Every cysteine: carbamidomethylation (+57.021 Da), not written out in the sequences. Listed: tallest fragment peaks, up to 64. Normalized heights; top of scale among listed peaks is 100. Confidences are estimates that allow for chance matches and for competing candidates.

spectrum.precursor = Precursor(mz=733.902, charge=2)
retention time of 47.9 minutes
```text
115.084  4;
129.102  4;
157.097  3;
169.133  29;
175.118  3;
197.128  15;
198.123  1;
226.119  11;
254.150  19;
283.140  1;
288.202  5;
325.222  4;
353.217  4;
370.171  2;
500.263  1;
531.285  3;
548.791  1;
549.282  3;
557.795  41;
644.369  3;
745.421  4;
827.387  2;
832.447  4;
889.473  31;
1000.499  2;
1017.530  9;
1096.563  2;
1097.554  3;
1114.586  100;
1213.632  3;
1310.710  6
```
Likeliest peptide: VPGVDDITGEPLVR
Match confidence: 0.60
Assigned peaks: 129.102 is internal GV-CO, 157.097 is internal GV, 169.133 is a2, 175.118 is y1, 197.128 is b2, 254.150 is b3, 325.222 is a4, 353.217 is b4, 548.791 is y10-H2O²⁺, 549.282 is y10-NH3²⁺, 557.795 is y10²⁺, 1096.563 is y10-H2O, 1097.554 is y10-NH3, 1114.586 is y10, 1213.632 is y11

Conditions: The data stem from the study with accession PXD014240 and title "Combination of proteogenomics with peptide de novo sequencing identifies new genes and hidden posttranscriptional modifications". Sample species: Sordaria macrospora. Proteolysis: trypsin.